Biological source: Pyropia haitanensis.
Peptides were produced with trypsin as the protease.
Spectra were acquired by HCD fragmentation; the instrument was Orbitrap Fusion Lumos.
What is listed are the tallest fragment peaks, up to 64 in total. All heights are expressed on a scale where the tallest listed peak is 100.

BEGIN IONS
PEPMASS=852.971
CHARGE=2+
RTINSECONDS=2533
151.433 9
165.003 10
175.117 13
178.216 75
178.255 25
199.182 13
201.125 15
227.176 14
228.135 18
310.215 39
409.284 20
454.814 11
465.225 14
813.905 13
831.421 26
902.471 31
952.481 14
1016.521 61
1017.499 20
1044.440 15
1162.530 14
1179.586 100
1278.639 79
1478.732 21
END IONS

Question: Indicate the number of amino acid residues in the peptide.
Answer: The peptide has 15 residues.

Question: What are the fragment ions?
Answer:
  175.12 y1
  831.42 y7
  902.47 y8
  1016.52 y9
  1179.59 y10
  1278.64 y11
  1478.73 y13
  227.18 b2
  1162.53 y10-NH3
  310.22 b3-H2O
  409.28 b4-H2O
  199.18 a2
  201.13 int(TV)

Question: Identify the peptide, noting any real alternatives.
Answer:
- LLTVVYNASNNELVR 0.99